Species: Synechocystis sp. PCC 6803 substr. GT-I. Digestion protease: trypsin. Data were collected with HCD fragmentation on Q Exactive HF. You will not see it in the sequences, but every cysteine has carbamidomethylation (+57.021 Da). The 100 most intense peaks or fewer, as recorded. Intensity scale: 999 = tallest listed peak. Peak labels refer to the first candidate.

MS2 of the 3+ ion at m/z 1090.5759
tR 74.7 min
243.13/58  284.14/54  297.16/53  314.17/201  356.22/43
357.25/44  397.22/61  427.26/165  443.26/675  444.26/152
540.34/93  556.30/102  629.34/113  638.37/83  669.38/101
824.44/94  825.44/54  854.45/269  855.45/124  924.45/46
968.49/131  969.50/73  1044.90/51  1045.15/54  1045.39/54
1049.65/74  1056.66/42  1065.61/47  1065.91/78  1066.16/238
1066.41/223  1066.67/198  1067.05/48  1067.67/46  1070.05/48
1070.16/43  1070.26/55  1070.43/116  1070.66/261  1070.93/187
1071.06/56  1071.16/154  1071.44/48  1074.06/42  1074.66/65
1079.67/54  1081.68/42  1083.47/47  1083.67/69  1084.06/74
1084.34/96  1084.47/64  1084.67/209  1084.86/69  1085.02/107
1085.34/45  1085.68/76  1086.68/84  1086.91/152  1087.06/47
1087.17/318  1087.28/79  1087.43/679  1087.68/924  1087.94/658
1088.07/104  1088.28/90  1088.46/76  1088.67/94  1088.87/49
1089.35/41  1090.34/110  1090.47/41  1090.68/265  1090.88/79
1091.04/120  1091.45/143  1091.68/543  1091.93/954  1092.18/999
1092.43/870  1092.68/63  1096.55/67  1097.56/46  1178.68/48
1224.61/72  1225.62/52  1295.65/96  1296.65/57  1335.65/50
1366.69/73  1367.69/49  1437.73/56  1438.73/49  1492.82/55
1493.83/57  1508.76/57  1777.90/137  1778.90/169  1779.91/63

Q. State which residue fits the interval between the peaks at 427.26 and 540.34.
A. The distance between the peaks is 113.08, which fits the residue mass of leucine or isoleucine (L/I), 113.08.

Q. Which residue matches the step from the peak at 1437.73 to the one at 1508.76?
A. The two peaks differ by 71.03; this matches alanine (A), residue mass 71.04.

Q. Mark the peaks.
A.
297.16,int PAQ
314.17,b_3
356.22,int LEI
397.22,int PWL
427.26,b_4
443.26,y_4
444.26,y_4 isotope
540.34,b_5
629.34,y_5
638.37,int PWLLQ
669.38,b_6
824.44,int PWLLQW
825.44,int PWLLQW isotope
854.45,y_7
855.45,y_7 isotope
968.49,y_8
969.50,y_8 isotope
1096.55,y_9
1097.56,y_9 isotope
1178.68,b_10
1224.61,y_10
1225.62,y_10 isotope
1295.65,y_11
1296.65,y_11 isotope
1366.69,y_12
1367.69,y_12 isotope
1437.73,y_13
1438.73,y_13 isotope
1492.82,b_12
1493.83,b_12 isotope
1508.76,y_14
1777.90,y_17
1778.90,y_17 isotope
1779.91,y_17 2nd isotope

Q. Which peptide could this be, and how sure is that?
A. {"ALEILEPWLLQWPTAAAAAQQNPQWPAQK": 0.99}

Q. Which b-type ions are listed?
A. b3, b4, b5, b6, b10 and b12.

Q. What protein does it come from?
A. Sll0072 protein (sll0072, Q55133), residues 125 to 153.

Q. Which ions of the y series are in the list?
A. y4, y5, y7, y8, y9, y10, y11, y12, y13, y14 and y17.